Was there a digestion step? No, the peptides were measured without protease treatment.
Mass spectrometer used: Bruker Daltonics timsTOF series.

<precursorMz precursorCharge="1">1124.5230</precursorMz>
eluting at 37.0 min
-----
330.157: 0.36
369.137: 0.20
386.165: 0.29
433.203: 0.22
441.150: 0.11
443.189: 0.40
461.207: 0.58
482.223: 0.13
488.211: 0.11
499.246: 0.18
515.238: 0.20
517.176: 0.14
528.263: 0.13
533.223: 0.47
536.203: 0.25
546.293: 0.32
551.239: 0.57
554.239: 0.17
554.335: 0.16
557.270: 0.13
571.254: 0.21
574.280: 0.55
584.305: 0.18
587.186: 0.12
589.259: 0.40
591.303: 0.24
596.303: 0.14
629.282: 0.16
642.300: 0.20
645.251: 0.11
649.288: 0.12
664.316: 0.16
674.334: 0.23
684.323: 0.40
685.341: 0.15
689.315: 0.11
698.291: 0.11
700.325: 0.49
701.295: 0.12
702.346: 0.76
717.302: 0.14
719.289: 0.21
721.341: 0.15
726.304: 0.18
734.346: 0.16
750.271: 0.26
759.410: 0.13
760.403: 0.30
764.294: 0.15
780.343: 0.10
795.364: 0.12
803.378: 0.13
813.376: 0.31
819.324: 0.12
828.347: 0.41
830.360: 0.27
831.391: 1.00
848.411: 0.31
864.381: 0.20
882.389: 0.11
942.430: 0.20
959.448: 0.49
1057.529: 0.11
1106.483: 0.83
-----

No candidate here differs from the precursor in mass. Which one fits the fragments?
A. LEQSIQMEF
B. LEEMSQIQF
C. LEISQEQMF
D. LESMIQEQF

Best fit: D
Tally of matched b and y ions: 3 for A, 3 for B, 4 for C and 10 for D.

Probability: 0.99
Interpreted peaks: 330.157 is b3, 386.165 is internal QEQ, 433.203 is a4, 443.189 is b4-H2O, 461.207 is b4, 499.246 is internal IQEQ, 533.223 is y4-H2O, 546.293 is a5, 551.239 is y4, 574.280 is b5, 664.316 is y5, 684.323 is b6-H2O, 685.341 is b6-NH3, 702.346 is b6, 795.364 is y6, 803.378 is a7, 813.376 is b7-H2O, 831.391 is b7, 864.381 is y7-H2O, 882.389 is y7, 942.430 is b8-NH3, 959.448 is b8, 1106.483 is precursor-H2O